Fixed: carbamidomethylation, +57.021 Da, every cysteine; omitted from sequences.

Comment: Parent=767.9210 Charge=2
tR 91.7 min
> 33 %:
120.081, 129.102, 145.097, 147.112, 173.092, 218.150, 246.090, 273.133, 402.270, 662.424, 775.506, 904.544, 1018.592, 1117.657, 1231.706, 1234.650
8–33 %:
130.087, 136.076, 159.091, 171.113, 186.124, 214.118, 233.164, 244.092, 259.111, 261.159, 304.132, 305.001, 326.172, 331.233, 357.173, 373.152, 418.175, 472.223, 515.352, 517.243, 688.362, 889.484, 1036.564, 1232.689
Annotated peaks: 147.11 -> y1, 218.15 -> y2, 331.23 -> y3, 402.27 -> y4, 515.35 -> y5, 662.42 -> y6, 775.51 -> y7, 904.54 -> y8, 1018.59 -> y9, 1117.66 -> y10, 1231.71 -> y11, 173.09 -> b2, 304.13 -> b3, 418.18 -> b4, 517.24 -> b5, 129.10 -> y1-H2O, 130.09 -> y1-NH3, 145.10 -> a2, 186.12 -> internal-NV-CO, 214.12 -> internal-NV, 233.16 -> internal-IF-CO, 244.09 -> internal-NE, 246.09 -> internal-MN, 261.16 -> internal-IF, 120.08 -> F immonium
Interpretation: TAMNVNEIFLAIAK
Match confidence: confident
Runners-up: n/a
PTMs: none; Calculated mass: 1533.8225 Da; Bond coverage: 12 of 13; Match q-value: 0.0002; Observed mass: 1533.827 Da

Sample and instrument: For digestion, trypsin was used. MS/MS on Q Exactive HF-X, fragmentation by HCD.